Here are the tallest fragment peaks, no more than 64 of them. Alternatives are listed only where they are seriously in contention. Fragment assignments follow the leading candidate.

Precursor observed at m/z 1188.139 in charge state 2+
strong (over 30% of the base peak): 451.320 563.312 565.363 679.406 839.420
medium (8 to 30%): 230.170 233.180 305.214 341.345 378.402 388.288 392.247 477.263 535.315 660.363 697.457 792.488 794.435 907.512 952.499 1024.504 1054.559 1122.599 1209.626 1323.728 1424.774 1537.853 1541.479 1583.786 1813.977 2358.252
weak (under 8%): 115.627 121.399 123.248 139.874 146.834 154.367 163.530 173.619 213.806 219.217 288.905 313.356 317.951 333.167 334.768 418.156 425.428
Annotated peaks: 451.320: y1+, 565.363: y2+, 679.406: y3+, 792.488: y4+, 907.512: y5+, 1122.599: y7+, 1209.626: y8+, 392.247: b1+, 563.312: b3+, 839.420: b5+, 952.499: b6+, 1583.786: b12+, 535.315: a3+, 418.156: SSQD internal, 305.214: tag ion
Interpretation: [TMTpro]-SGNP[Oxidation]YITLSSQDINNK[TMTpro]
Confidence in the match: 0.50
Other contenders: other, probability 0.50
Neutral mass: 2374.263 Da

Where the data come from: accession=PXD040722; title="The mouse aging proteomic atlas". Origin (species): Mus musculus. The digesting enzyme was trypsin. For these measurements the instrument was Orbitrap Fusion Lumos.